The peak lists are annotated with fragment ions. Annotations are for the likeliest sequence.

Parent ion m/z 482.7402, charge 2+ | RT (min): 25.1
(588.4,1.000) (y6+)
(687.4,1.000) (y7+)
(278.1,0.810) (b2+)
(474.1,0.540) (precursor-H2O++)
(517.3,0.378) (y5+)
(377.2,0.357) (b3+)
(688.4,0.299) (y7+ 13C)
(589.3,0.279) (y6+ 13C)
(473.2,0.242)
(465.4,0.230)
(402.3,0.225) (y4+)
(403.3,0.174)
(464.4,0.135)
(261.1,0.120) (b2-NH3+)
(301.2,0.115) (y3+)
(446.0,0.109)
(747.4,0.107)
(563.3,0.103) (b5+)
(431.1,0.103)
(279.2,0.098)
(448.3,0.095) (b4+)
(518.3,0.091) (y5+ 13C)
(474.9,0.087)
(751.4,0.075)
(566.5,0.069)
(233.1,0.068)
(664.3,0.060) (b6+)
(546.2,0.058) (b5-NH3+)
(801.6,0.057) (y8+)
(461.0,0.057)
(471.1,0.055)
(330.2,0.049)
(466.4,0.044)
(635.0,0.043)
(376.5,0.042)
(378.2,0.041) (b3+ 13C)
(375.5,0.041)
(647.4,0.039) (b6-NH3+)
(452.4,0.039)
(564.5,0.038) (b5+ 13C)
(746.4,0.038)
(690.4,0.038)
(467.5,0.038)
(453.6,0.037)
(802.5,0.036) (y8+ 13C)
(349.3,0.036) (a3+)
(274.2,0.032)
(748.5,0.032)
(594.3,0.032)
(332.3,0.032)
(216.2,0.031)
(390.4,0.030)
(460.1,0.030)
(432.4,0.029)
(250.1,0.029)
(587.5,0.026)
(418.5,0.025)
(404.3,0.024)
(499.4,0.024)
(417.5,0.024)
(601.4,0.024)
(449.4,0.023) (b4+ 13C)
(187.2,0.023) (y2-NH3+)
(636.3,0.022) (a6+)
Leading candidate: YNVADTPGK (99%)
Modifications: none | Elemental formula: C42H65N11O15 | Calculated mass: 963.4662 Da | Bonds covered: 6 of 8 | Observed mass: 963.466 Da | Residues the ladder does not order: P7-K9

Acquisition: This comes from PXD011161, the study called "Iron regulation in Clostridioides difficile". The sample derives from Clostridioides difficile 050-P50-2011. Proteolytic enzyme: trypsin. Spectra from LTQ Orbitrap Elite, fragmentation method CID. Expect fragment mass errors of up to 0.5 m/z.